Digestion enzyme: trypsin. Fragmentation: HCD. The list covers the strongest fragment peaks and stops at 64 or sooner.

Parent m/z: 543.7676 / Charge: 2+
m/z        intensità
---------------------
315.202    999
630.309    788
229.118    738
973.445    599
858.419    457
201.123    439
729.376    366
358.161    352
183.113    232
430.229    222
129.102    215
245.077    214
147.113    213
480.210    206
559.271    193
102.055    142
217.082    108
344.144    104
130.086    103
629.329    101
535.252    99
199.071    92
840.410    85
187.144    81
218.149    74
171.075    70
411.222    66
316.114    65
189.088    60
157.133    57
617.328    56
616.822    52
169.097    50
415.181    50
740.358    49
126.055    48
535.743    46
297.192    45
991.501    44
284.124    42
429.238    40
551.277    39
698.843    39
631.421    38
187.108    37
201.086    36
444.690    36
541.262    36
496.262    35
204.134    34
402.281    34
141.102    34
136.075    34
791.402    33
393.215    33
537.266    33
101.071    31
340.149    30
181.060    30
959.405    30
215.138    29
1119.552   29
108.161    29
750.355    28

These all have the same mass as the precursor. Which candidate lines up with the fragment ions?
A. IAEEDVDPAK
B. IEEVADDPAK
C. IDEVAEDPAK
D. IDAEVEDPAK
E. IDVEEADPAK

IDEVAEDPAK, option C. Matched fragment ions of the b and y series: 5 for A, 5 for B, 11 for C, 8 for D and 8 for E.

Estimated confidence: near certain
Marked peaks: 102.055 -> Imm-E; 129.102 -> y1-H2O; 130.086 -> y1-NH3; 141.102 -> int(PA-CO); 147.113 -> y1; 169.097 -> int(PA); 201.086 -> int(AE); 201.123 -> a2; 217.082 -> int(DE-CO); 218.149 -> y2; 229.118 -> b2; 245.077 -> int(DE); 284.124 -> int(DPA); 297.192 -> y3-H2O; 315.202 -> y3; 316.114 -> int(AED); 340.149 -> b3-H2O; 344.144 -> int(DEV); 358.161 -> b3; 415.181 -> int(DEVA); 430.229 -> y4; 535.252 -> parent-NH3^2; 541.262 -> y5-H2O; 559.271 -> y5; 630.309 -> y6; 729.376 -> y7; 840.410 -> y8-H2O; 858.419 -> y8; 973.445 -> y9